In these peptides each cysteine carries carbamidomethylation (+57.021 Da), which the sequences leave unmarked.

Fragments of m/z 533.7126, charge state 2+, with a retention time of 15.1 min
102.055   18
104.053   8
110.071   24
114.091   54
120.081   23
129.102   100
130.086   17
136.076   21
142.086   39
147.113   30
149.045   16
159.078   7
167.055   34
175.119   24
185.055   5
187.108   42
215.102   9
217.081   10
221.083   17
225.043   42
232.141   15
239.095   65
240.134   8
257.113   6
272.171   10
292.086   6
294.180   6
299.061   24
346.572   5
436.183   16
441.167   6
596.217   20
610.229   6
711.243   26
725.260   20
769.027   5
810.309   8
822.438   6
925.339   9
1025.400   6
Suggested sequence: (+42.01)-VDVDCCEK (0.99)
Mods: acetylation on the N-terminus
Formula: C41H67N11O18S2
Calculated mass: 1065.4107 Da
Mass error: -0.0 ppm
Share of listed intensity explained: 42%
Protein: Lymphocyte antigen 6H (LY6H, O94772)
Fragment matches:
102.055   18 (Imm-E)
104.053   8 (none)
110.071   24 (none)
114.091   54 (a1)
120.081   23 (none)
129.102   100 (y1-H2O)
130.086   17 (y1-NH3)
136.076   21 (none)
142.086   39 (b1)
147.113   30 (y1)
149.045   16 (none)
159.078   7 (none)
167.055   34 (none)
175.119   24 (none)
185.055   5 (none)
187.108   42 (none)
215.102   9 (none)
217.081   10 (none)
221.083   17 (none)
225.043   42 (none)
232.141   15 (none)
239.095   65 (none)
240.134   8 (none)
257.113   6 (b2)
272.171   10 (none)
292.086   6 (none)
294.180   6 (none)
299.061   24 (none)
346.572   5 (none)
436.183   16 (y3)
441.167   6 (none)
596.217   20 (y4)
610.229   6 (none)
711.243   26 (y5)
725.260   20 (none)
769.027   5 (none)
810.309   8 (y6)
822.438   6 (none)
925.339   9 (y7)
1025.400   6 (none)

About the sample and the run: Taxon: Homo sapiens. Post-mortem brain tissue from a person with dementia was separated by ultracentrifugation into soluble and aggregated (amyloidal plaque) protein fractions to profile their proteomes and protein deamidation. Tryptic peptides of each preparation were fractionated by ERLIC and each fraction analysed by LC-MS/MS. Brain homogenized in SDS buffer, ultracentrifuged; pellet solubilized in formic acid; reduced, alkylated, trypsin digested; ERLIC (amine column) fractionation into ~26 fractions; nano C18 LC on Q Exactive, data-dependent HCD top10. Sample details: run type: fraction series; material: post-mortem brain tissue; clinical group: dementia; fraction: ERLIC fraction 19. Cleavage enzyme: trypsin. Fragmented by HCD.